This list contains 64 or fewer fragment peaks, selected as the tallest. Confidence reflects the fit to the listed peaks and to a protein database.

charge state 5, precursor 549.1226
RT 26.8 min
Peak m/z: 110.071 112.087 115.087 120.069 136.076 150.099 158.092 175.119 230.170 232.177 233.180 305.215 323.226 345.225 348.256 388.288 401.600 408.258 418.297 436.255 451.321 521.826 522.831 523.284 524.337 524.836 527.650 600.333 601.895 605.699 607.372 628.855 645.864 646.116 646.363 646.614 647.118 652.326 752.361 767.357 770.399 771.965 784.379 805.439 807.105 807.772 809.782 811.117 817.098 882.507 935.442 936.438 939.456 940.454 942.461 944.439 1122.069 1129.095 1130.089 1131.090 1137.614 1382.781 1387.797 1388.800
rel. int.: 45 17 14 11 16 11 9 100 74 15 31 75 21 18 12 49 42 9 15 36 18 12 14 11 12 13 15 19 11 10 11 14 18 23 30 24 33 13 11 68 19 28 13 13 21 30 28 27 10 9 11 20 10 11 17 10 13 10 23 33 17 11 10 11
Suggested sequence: [+304.2071]-MSEDK[+304.2071]PQDYK[+304.2071]K[+304.2071]R
Certainty: 99%
Modifications: a TMTpro tag on the N-terminus, a TMTpro tag on K5, a TMTpro tag on K10 and a TMTpro tag on K11; Elemental formula: C96[13C]28H205N23[15N]8O34S; Calculated monoisotopic mass: 2740.5688 Da; Precursor error: +2.8 ppm; Cleavages seen: 7 of 11; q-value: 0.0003; Source protein: Catenin beta-1 (CTNNB1, P35222); Residues: 662-673; Species: Homo sapiens; Observed mass: 2740.577 Da
Fragment assignments:
- 112.09: immonium R-NH3
- 136.08: immonium Y
- 158.09: y1-NH3
- 175.12: y1
- 305.22: tag ion
- 401.60: y4+++
- 408.26: a1
- 436.26: b1
- 523.28: b2
- 600.33: b5++
- 601.90: y4++
- 652.33: b3
- 767.36: b4
- 770.40: b8++
- 771.97: y7++

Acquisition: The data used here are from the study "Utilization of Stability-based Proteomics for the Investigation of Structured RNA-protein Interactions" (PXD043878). The sample was obtained from Homo sapiens. Proteins were subjected to digestion with trypsin. The instrument was Orbitrap Exploris 480, and the fragmentation method was HCD.